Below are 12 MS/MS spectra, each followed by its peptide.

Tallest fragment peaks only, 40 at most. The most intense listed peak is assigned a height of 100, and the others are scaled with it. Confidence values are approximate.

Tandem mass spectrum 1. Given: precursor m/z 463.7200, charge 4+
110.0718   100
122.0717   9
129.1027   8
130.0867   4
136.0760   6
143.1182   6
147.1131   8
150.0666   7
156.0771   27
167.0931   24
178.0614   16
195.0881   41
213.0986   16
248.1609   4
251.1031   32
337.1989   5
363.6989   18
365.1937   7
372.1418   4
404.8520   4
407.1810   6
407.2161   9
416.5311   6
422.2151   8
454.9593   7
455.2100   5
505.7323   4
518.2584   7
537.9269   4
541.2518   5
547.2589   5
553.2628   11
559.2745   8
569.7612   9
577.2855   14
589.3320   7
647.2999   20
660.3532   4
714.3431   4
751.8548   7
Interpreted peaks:
110.0718	imm H
195.0881	b2
156.0771	y1
167.0931	a2
647.2999	y12++
213.0986	y2
577.2855	y6
553.2628	y16+++
569.7612	b11++
422.2151	b5
559.2745	b6
365.1937	b4
751.8548	b15++
407.1810	y4
541.2518	y10-H2O++
337.1989	a4
547.2589	b16+++
505.7323	b10++
714.3431	y7
Proposed peptide: GHGLGHGHEQQHGLGHGH
Probability: 0.99
Formula: C77H110N32O23
Calculated mass: 1850.8422 Da
Precursor mass error: +4.7 ppm
Share of listed intensity explained: 64%
Bond coverage: 11 of 17

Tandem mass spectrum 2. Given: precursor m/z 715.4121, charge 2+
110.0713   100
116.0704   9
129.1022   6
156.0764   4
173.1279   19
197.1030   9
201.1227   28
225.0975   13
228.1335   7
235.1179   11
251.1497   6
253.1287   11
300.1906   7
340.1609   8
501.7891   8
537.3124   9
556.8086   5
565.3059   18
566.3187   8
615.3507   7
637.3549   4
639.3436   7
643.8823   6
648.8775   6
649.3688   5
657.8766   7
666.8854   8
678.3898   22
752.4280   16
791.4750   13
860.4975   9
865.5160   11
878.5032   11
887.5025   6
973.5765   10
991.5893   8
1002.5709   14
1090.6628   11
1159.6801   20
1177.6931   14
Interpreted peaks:
110.0713	imm H
201.1227	b2
678.3898	b6
1159.6801	b11-H2O
173.1279	a2
565.3059	b5
752.4280	y7
1002.5709	y9
1177.6931	b11
791.4750	b7
225.0975	internal SH
253.1287	y2
1090.6628	b10
235.1179	y2-H2O
878.5032	b8
865.5160	y8
973.5765	b9-H2O
197.1030	internal SH-CO
860.4975	b8-H2O
537.3124	a5
116.0704	y1
340.1609	y3
501.7891	y9++
991.5893	b9
615.3507	y11++
657.8766	b12++
300.1906	b3
639.3436	y6
228.1335	internal VQ
648.8775	b12-H2O++
251.1497	internal HI
649.3688	b12-NH3++
556.8086	y10-H2O++
Proposed peptide: SLVQHILSLVSHP
Probability: 0.99
Formula: C65H108N18O18
Calculated mass: 1428.8089 Da
Precursor mass error: +0.5 ppm
Share of listed intensity explained: 91%
Bond coverage: 11 of 12

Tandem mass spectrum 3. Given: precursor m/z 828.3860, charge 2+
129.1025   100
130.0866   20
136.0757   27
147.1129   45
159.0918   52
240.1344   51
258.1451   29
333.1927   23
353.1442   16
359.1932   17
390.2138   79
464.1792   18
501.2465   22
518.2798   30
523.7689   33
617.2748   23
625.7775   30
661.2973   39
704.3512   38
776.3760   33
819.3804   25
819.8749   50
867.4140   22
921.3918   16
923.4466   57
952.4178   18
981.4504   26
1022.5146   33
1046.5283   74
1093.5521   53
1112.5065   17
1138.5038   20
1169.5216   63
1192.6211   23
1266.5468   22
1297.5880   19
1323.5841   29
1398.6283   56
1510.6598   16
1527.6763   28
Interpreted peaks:
129.1025	y1-H2O
390.2138	y3
1169.5216	y9
1398.6283	y11
159.0918	imm W
240.1344	b2-H2O
819.8749	prec-NH3++
147.1129	y1
704.3512	y5
518.2798	y4
258.1451	b2
1323.5841	b11
1527.6763	y12
136.0757	imm Y
981.4504	y7
819.3804	prec-H2O++
333.1927	y2
501.2465	y4-NH3
867.4140	y6
1266.5468	b10
1138.5038	b9
130.0866	y1-NH3
1297.5880	y10
952.4178	b8
1112.5065	y8
359.1932	b3
1510.6598	y12-NH3
Proposed peptide: KETQGMNYWQGWK
Probability: 0.99
Formula: C75H106N20O21S
Calculated mass: 1654.7562 Da
Precursor mass error: +0.7 ppm
Share of listed intensity explained: 68%
Bond coverage: 12 of 12

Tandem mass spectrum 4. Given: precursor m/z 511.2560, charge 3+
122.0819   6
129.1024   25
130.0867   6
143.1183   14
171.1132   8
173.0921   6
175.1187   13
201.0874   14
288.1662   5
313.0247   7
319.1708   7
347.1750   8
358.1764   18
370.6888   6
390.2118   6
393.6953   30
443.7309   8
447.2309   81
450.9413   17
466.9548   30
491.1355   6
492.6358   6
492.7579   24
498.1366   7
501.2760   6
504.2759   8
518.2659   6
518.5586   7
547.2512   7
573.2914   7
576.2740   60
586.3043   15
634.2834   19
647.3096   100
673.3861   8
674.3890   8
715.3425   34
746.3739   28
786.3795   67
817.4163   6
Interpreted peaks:
647.3096	y7
447.2309	y5
786.3795	b8
576.2740	y6
715.3425	b7
393.6953	b8++
746.3739	y8
358.1764	b7++
586.3043	b6
143.1183	internal AV-CO
201.0874	internal AE
175.1187	y1
347.1750	b3
171.1132	internal AV
319.1708	y3
173.0921	internal AE-CO
390.2118	y4
817.4163	y9
Proposed peptide: M(ox)KAPAAEAVAEGASGR
Probability: 0.99
Formula: C62H106N20O23S
Calculated mass: 1530.7460 Da
Precursor mass error: +0.1 ppm
Share of listed intensity explained: 69%
Bond coverage: 10 of 15

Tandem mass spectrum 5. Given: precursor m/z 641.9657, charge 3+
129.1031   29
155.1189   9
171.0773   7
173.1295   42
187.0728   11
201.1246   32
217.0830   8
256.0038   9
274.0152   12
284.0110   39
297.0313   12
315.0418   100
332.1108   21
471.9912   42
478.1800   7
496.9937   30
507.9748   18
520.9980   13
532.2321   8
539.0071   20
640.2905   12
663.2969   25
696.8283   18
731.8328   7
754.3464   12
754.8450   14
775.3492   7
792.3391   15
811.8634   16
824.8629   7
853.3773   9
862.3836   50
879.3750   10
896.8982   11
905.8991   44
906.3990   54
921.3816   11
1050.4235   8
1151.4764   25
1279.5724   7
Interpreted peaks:
906.3990	y17++ isotope
862.3836	y16++
905.8991	y17++
173.1295	a2
201.1246	b2
663.2969	y7
1151.4764	y11
332.1108	internal TDD
696.8283	y13++
811.8634	y15++
792.3391	y8
754.8450	y14++ isotope
640.2905	y12++
754.3464	y14++
896.8982	y17-H2O++
921.3816	y9
187.0728	y2-H2O
853.3773	y16-H2O++
1050.4235	y10
217.0830	internal TD
532.2321	b5
1279.5724	y12
478.1800	y5
Proposed peptide: LSTDDLKTEEEGKTDGEG
Probability: 0.99
Formula: C77H126N20O37
Calculated mass: 1922.8593 Da
Precursor mass error: +8.3 ppm
Share of listed intensity explained: 55%
Bond coverage: 12 of 17

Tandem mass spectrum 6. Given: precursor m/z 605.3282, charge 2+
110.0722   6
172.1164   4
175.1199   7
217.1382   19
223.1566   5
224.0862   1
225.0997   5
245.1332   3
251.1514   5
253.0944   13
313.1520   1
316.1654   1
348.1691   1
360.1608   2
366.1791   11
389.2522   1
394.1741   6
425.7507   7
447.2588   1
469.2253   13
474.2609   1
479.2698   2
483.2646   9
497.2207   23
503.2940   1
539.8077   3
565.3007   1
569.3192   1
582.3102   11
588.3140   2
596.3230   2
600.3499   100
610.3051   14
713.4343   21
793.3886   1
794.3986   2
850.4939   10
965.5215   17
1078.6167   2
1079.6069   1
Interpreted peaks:
600.3499	y5
497.2207	b4
713.4343	y6
217.1382	a2
965.5215	y8
610.3051	b5
253.0944	internal DH
469.2253	a4
582.3102	a5
366.1791	internal IDH
850.4939	y7
483.2646	y8++
175.1199	y1
425.7507	y7++
110.0722	imm H
225.0997	internal DH-CO
223.1566	internal HI-CO
251.1514	internal HI
245.1332	b2
539.8077	y9++
596.3230	prec-H2O++
360.1608	b3
503.2940	y4
474.2609	y8-H2O++
313.1520	internal PNT
389.2522	y3
Proposed peptide: MIDHIPNTIR
Probability: 0.99
Formula: C52H88N16O15S
Calculated mass: 1208.6336 Da
Precursor mass error: +6.8 ppm
Share of listed intensity explained: 92%
Bond coverage: 8 of 9

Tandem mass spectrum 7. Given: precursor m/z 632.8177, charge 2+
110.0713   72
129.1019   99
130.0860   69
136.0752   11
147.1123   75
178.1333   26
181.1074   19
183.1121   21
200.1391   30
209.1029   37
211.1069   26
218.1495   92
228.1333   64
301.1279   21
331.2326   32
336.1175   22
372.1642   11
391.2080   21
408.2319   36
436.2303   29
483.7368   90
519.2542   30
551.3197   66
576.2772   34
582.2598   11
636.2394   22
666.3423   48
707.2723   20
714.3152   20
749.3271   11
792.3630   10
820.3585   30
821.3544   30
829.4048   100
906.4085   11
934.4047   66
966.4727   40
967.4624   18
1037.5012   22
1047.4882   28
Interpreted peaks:
829.4048	y7
129.1019	y1-H2O
218.1495	y2
483.7368	y8++
147.1123	y1
110.0713	imm H
130.0860	y1-NH3
551.3197	y5
934.4047	b8
228.1333	b2
666.3423	y6
966.4727	y8
209.1029	internal AH
408.2319	a4
576.2772	y10++
331.2326	y3
200.1391	a2
519.2542	y9++
436.2303	b4
1047.4882	b9
211.1069	b2-NH3
1037.5012	y9
336.1175	internal YDG
301.1279	internal HY
714.3152	b6
181.1074	internal AH-CO
582.2598	b5-NH3
372.1642	internal AHY
136.0752	imm Y
906.4085	a8
Proposed peptide: LNAHYDGYLAK
Probability: 0.99
Formula: C58H85N15O17
Calculated mass: 1263.6248 Da
Precursor mass error: -3.1 ppm
Share of listed intensity explained: 86%
Bond coverage: 9 of 10

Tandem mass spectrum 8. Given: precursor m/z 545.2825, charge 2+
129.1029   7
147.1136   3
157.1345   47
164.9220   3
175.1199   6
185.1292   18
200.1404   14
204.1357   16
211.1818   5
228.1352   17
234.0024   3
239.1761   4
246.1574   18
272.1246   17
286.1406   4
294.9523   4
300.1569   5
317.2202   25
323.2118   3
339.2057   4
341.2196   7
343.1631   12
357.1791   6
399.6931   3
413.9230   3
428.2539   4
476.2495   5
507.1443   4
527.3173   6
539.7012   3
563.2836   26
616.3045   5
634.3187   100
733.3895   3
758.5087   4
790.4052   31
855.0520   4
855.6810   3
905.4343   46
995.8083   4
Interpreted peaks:
634.3187	y6
157.1345	a2
905.4343	y9
790.4052	y8
563.2836	y5
185.1292	b2
246.1574	y2
228.1352	internal GVA
272.1246	internal DGV
343.1631	internal DGVA
175.1199	y1
357.1791	b4
476.2495	y4
616.3045	y6-H2O
300.1569	b3
286.1406	internal LDG
733.3895	y7
Proposed peptide: ALDGVASTEAR
Probability: 0.99
Formula: C44H76N14O18
Calculated mass: 1088.5462 Da
Precursor mass error: +3.9 ppm
Share of listed intensity explained: 73%
Bond coverage: 8 of 10

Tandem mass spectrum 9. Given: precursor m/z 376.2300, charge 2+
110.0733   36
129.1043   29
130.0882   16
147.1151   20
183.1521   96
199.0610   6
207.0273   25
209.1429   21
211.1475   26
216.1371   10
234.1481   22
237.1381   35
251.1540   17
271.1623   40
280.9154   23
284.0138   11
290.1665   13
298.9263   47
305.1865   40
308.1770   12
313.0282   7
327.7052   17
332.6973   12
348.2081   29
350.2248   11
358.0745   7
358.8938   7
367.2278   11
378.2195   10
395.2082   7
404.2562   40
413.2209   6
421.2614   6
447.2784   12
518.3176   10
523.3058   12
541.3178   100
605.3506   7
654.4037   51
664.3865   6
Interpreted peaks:
541.3178	y5
183.1521	a2
654.4037	y6
404.2562	y4
305.1865	y3
271.1623	y5++
110.0733	imm H
237.1381	internal HV
129.1043	y1-H2O
348.2081	b3
211.1475	b2
234.1481	y2
209.1429	internal HV-CO
147.1151	y1
327.7052	y6++
251.1540	internal LH
130.0882	y1-NH3
523.3058	y5-H2O
447.2784	b4
308.1770	internal HVA
350.2248	internal LHV
367.2278	prec-H2O++
216.1371	y2-H2O
518.3176	b5
395.2082	internal HVAS
605.3506	b6
421.2614	internal LHVA
Proposed peptide: PLHVASK
Probability: 0.99
Formula: C34H58N10O9
Calculated mass: 750.4388 Da
Precursor mass error: +8.8 ppm
Share of listed intensity explained: 80%
Bond coverage: 6 of 6

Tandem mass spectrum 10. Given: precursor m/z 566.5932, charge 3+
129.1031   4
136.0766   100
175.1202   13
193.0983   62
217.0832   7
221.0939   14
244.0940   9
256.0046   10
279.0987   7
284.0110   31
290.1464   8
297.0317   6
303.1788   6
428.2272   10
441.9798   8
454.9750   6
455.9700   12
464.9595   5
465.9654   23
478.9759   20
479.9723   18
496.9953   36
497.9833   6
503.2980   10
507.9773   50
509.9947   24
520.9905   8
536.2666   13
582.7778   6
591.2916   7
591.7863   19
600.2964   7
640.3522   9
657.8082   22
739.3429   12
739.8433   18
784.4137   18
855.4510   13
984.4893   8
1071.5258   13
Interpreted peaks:
136.0766	imm Y
193.0983	a2
657.8082	y12++
591.7863	y11-NH3++
739.8433	y13++ isotope
784.4137	y7
221.0939	b2
855.4510	y8
536.2666	y10++
1071.5258	y10
175.1202	y1
739.3429	y13++
428.2272	y8++
503.2980	y4
640.3522	y5
244.0940	internal N(deam)Q
984.4893	y9
217.0832	internal SE
279.0987	internal YN(deam)
591.2916	y11-H2O++
600.2964	y11++
303.1788	y2
Proposed peptide: GYYN(deam)QSEAGSHTVQR
Probability: 0.95
Formula: C71H104N22O27
Calculated mass: 1696.7441 Da
Precursor mass error: +8.0 ppm
Share of listed intensity explained: 59%
Bond coverage: 11 of 14

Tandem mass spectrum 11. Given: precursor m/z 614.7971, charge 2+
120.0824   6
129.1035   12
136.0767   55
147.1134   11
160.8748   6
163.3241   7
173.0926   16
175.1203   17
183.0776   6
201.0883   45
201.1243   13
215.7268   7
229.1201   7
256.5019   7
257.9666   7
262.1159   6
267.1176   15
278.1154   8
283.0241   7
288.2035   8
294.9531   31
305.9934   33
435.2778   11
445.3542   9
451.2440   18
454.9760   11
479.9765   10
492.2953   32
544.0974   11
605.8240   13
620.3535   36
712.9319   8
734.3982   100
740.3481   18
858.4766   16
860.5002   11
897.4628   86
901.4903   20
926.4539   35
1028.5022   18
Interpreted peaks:
734.3982	y6
897.4628	y7
136.0767	imm Y
201.0883	b2
620.3535	y5
492.2953	y4
1028.5022	y8
175.1203	y1
173.0926	a2
435.2778	y3
278.1154	internal YN
288.2035	y2
183.0776	b2-H2O
120.0824	imm F
Proposed peptide: EAMYNQGFIR
Probability: 0.99
Formula: C54H81N15O16S
Calculated mass: 1227.5706 Da
Precursor mass error: +7.3 ppm
Share of listed intensity explained: 56%
Bond coverage: 8 of 9

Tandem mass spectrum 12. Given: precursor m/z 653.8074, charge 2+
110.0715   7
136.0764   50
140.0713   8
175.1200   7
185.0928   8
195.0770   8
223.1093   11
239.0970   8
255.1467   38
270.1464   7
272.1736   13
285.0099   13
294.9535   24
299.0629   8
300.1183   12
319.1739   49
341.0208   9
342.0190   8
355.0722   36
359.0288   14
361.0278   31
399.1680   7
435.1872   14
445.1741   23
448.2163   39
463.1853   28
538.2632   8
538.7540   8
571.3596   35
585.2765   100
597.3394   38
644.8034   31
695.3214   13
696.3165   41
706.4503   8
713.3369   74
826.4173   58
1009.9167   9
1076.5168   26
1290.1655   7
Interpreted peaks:
585.2765	y5
713.3369	y6
826.4173	y7
136.0764	imm Y
319.1739	y3
696.3165	y6-NH3
448.2163	y4
644.8034	prec-H2O++
463.1853	b4-H2O
1076.5168	y9
695.3214	y6-H2O
300.1183	b3-H2O
175.1200	y1
110.0715	imm H
Proposed peptide: ETSYLQHESGR
Probability: 0.99
Formula: C54H83N17O21
Calculated mass: 1305.5949 Da
Precursor mass error: +4.1 ppm
Share of listed intensity explained: 57%
Bond coverage: 7 of 10

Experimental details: The material is from Homo sapiens. The spectra were recorded with HCD fragmentation.